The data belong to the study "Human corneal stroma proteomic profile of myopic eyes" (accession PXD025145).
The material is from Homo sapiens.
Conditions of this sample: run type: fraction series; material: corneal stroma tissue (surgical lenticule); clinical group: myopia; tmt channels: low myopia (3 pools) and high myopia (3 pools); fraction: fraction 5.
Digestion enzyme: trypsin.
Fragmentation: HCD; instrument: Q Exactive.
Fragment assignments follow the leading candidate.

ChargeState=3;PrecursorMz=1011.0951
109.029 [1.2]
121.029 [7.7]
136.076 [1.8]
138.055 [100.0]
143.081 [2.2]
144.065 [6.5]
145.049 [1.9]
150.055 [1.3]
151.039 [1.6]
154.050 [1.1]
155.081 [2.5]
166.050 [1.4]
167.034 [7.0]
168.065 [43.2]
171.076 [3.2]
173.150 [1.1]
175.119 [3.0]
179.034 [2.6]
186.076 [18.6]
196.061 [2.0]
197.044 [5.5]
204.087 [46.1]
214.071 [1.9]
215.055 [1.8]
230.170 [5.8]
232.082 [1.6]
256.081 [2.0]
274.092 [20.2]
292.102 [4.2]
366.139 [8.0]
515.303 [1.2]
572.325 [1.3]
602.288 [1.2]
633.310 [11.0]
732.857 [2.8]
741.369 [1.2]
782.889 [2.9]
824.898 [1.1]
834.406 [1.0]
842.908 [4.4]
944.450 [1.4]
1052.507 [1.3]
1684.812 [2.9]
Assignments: 175.119 y1, 633.310 y5, 138.055 HexNAc fragment oxonium, 144.065 HexNAc fragment oxonium, 168.065 HexNAc-2H2O oxonium, 186.076 HexNAc-H2O oxonium, 204.087 HexNAc oxonium, 274.092 NeuAc-H2O oxonium, 292.102 NeuAc oxonium, 366.139 HexHexNAc oxonium, 741.369 Y0++, 842.908 Y1++, 944.450 Y2++, 1684.812 Y1, 143.081 internal AA, 230.170 tag ion
Suggested sequence: [+229.1629]-N[+1548.5448]FTAADWGQSR as its M+1 isotope, high, 90%
PTMs: a TMT 6/10/11-plex tag on the N-terminus and an N-glycan of composition HexNAc3Hex4NeuAc1 on N1 | Elemental formula: C121[13C]4H193N22[15N]O63 | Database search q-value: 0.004 | Protein: Collagen alpha-1(VI) chain (COL6A1, P12109) | Protein's organism: Homo sapiens | Precursor neutral mass: 3030.263 Da (M+1 peak) | Stretches of unproven order: N1-D6, W7-S10